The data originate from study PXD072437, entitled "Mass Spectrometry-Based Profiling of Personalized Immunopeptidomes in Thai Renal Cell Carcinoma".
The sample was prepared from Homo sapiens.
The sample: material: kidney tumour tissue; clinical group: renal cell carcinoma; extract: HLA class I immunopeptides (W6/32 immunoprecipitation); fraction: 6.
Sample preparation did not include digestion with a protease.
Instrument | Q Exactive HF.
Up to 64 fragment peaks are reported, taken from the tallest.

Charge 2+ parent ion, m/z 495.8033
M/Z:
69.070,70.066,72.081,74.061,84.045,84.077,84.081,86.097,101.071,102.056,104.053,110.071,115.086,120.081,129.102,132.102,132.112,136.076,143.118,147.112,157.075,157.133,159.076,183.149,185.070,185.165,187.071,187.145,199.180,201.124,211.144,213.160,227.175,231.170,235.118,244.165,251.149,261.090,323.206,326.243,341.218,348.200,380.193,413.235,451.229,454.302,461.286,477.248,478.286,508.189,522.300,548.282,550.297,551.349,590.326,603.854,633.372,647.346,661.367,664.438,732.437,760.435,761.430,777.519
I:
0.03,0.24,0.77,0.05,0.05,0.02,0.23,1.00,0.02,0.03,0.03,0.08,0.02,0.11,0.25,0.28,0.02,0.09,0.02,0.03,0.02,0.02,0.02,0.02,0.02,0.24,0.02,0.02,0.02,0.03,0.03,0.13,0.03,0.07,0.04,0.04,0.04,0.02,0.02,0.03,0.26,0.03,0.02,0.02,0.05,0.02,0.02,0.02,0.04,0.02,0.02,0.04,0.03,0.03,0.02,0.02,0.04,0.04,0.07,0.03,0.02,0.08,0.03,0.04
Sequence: LPHLEAVVI - confident, 99%
Modified residues: none
Molecular formula: C47H79N11O12
Calculated monoisotopic mass: 989.5910 Da
Precursor mass error: +1.1 ppm
Bond coverage: 7 of 8
Source protein: Aprataxin (APTX, Q7Z2E3)
Position in protein: 33-41
Measured neutral mass: 989.592 Da
Annotated peaks: 132.102 (y1 +I) | 231.170 (y2 +V) | 211.144 (b2 +LP) | 348.200 (b3 +H) | 461.286 (b4 +L) | 590.326 (b5 +E) | 661.367 (b6 +A) | 760.435 (b7 +V) | 213.160 (y2-H2O) | 183.149 (a2) | 633.372 (a6) | 732.437 (a7) | 235.118 (internal-PH) | 251.149 (internal-HL) | 380.193 (internal-HLE) | 451.229 (internal-HLEA) | 477.248 (internal-PHLE) | 548.282 (internal-PHLEA) | 647.346 (internal-PHLEAV) | 70.066 (P immonium) | 72.081 (V immonium) | 84.045 (E-H2O immonium) | 86.097 (L/I immonium) | 102.056 (E immonium) | 110.071 (H immonium)